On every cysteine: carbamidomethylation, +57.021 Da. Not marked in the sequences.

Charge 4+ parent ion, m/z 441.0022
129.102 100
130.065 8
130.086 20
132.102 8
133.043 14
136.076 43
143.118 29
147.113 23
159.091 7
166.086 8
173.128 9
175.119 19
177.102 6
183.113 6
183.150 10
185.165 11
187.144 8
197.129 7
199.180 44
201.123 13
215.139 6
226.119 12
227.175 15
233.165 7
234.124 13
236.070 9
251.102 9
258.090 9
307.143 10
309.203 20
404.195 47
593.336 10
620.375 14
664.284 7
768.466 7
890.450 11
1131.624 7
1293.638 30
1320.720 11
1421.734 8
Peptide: LLIKPQWHDLLPCK - secure, 99%
PTMs: only the fixed ones; Chemical formula: C83H133N21O19S; Monoisotopic mass: 1759.9807 Da; Precursor error: -0.6 ppm; Bond coverage: 7 of 13; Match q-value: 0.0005; Protein: DnaJ homolog subfamily C member 1 (Dnajc1, Q61712); Location: 209-222; Organism: Mus musculus; Precursor neutral mass: 1759.980 Da; Order taken from the database: P5-D9
Identified fragments: [(129.102, "y1-H2O"), (404.195, "y3"), (199.180, "a2"), (1293.638, "y10"), (147.113, "y1"), (130.086, "y1-NH3"), (227.175, "b2"), (133.043, "Imm-C(cam)"), (307.143, "y2"), (1421.734, "y11"), (159.091, "Imm-W"), (664.284, "internal PQWHD"), (1131.624, "b9")]

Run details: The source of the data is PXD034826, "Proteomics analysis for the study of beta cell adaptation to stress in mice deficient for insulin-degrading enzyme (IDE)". The biological material was derived from Mus musculus. Digested with trypsin. Acquired on timsTOF. Multiply charged fragments may be listed at their singly charged m/z, since the data were charge-deconvoluted.